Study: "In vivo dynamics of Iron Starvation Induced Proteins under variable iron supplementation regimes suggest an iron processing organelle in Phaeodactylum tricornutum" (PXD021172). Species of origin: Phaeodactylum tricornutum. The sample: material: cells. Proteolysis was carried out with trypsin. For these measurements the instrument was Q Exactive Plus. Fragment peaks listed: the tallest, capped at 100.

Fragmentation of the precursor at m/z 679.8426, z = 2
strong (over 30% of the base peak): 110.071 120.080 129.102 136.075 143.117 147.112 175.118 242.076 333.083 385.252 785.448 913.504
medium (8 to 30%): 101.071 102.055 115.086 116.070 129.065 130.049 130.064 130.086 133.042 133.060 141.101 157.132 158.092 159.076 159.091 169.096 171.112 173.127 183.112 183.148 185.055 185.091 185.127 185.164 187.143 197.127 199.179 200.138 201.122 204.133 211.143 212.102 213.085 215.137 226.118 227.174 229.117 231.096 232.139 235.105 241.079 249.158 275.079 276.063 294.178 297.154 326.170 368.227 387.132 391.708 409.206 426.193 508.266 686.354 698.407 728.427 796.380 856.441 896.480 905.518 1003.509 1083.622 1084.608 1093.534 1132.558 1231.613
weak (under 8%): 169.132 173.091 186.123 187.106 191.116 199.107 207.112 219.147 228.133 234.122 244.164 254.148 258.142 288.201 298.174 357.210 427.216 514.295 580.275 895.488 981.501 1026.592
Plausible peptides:
  DC[+57.0215]GLQGTLEPLR - 99%
Chemical formula: C56H95N17O20S | Theoretical neutral mass: 1357.6660 Da | Explained intensity: 23% | Bonds covered: 9 of 11 | Precursor neutral mass: 1357.671 Da | Order not shown by the fragments: D1-C2, T7-L8
Peak labels:
ion	m/z
Imm-Q	101.07
Imm-E	102.06
Imm-C(cam)	133.04
y1-NH3	158.09
y1	175.12
b2	276.06
y2	288.20
b3	333.08
y3-NH3	368.23
y3	385.25
y4	514.30
y6	728.43
y7	785.45
y8-H2O	895.49
y8-NH3	896.48
y8	913.50
y9	1026.59